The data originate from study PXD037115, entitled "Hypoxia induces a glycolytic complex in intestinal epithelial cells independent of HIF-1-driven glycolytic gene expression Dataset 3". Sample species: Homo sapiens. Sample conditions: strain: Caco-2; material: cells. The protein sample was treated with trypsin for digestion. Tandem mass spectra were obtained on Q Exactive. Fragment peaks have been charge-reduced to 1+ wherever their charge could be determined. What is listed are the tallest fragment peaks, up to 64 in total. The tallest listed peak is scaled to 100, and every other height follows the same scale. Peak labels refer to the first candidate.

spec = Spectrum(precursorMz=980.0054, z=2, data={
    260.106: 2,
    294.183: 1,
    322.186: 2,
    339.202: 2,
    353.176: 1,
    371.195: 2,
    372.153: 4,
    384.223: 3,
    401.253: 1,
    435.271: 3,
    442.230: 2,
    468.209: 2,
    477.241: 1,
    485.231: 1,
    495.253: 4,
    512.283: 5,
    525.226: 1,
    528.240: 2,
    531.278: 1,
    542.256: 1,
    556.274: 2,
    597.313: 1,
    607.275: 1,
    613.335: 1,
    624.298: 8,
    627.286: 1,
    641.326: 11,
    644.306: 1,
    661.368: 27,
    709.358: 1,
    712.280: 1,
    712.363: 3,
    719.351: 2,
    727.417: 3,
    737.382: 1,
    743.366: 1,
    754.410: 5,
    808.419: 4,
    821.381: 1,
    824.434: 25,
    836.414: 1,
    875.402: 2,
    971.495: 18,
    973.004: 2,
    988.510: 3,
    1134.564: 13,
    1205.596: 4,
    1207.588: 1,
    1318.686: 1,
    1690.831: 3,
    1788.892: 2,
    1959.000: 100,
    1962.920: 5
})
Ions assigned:
  1959.000 precursor
  661.368 y5
  824.434 y6
  971.495 y7
  1134.564 y8
  641.326 b6
  624.298 b6-NH3
  512.283 b5
  754.410 b7
  1205.596 y9
  495.253 b5-NH3
  808.419 b8-NH3
  372.153 int NQE
  384.223 b4
  435.271 y3
  988.510 b9
  322.186 y2
  442.230 int QELA
  371.195 int QEL
  1788.892 y14
  836.414 y13-H2O²⁺
  613.335 a6
  737.382 b7-NH3
  1318.686 y10
Proposed peptide: IGVNQELAYFYPELFR
Confidence: 0.99
Next best: nothing close
Mods: none
Chemical formula: C94H135N21O25
Monoisotopic mass: 1957.9938 Da
Share of listed intensity explained: 84%
Cleavages seen: 11 of 15
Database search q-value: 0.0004
Neutral mass: 1957.996 Da
Specificity: one end was not made by the enzyme
Order taken from the database: I1-G2, V3-N4, P12-E13, F15-R16